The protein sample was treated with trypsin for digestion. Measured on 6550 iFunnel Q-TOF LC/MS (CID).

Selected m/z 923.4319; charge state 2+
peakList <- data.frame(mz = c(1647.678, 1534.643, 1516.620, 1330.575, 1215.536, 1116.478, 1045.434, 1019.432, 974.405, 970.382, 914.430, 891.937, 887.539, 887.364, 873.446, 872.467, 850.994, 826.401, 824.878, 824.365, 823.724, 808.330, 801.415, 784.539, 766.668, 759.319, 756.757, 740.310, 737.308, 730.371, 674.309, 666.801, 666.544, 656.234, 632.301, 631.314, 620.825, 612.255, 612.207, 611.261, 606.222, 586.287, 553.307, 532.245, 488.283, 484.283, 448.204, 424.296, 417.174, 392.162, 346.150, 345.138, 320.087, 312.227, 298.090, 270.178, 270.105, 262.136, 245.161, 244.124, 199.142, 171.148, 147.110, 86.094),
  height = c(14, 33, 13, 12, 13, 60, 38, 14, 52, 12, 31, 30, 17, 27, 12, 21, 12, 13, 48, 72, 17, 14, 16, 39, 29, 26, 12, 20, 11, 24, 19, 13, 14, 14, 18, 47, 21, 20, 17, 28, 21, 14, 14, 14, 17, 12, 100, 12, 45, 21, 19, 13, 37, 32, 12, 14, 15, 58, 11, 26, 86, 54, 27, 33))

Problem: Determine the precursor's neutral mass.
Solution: 1844.849 Da, from (m/z − 1.00728) × 2.

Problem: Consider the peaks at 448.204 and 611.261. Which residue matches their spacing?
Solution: With a residue mass of 163.063, tyrosine (Y) matches the gap of 163.057.

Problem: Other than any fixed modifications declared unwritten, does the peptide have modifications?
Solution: Yes, it carries oxidation on M5.

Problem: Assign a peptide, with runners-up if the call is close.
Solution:
1) VVIGM(ox)DVAASEFYGEDK - 0.98

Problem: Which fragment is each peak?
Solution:
mz,ion
262.136,y2+ +DK
448.204,y4+ +GE
611.261,y5+ +Y
887.364,y7+ +EF
974.405,y8+ +S
1045.434,y9+ +A
1116.478,y10+ +A
1215.536,y11+ +V
1330.575,y12+ +D
1534.643,y14+ +GM(ox)
824.365,y15++ +I
199.142,b2+ +VV
312.227,b3+ +I
631.314,b6+ +GM(ox)D
730.371,b7+ +V
801.415,b8+ +A
872.467,b9+ +A
1516.620,y14-H2O+
759.319,y14-NH3++
171.148,a2+
914.430,p-H2O++
270.178,internal VIG
320.087,internal GM(ox)D
86.094,immonium L/I

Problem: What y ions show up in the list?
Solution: y2, y4, y5, y7, y8, y9, y10, y11, y12, y14 and y15.

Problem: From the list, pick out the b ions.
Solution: b2, b3, b6, b7, b8 and b9.

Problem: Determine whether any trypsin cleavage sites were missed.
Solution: Zero missed sites.

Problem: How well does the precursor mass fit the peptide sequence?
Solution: From the calculated m/z, 923.4324, an error of -0.5 ppm follows.